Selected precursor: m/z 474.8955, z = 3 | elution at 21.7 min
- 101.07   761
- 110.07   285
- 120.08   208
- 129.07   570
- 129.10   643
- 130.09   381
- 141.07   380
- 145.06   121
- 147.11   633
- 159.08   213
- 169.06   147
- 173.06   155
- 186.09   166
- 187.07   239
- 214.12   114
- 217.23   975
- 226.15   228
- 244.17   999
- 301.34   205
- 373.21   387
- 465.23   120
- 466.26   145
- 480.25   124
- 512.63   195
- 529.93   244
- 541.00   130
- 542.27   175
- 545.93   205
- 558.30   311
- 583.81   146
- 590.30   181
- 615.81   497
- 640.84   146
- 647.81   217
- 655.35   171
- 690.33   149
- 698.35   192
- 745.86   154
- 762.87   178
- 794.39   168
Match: GADGVM[Oxidation]RTM[Oxidation]VPEK
ID confidence: fairly high
Mass error: +0.3 ppm | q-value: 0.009 | From protein: Clathrin coat assembly protein AP180 (Snap91, Q61548) | Residues: 151-163 | Measured neutral mass: 1421.665 Da
Peak assignments: 147.11 is y1 | 373.21 is y3 | 590.30 is y10^2 | 647.81 is y11^2 | 129.07 is b2 | 129.10 is y1-18 | 130.09 is y1-17 | 558.30 is y10-64^2 | 615.81 is y11-64^2 | 101.07 is a2

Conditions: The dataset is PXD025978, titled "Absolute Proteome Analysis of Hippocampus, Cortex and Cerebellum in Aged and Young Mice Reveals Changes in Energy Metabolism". The sample originates from Mus musculus. Conditions of this sample: strain: C57BL/10J; extract: SDS lysate, MED FASP LysC and trypsin digest. The peptides come from proteins digested with trypsin. Setup: Q Exactive HF, HCD.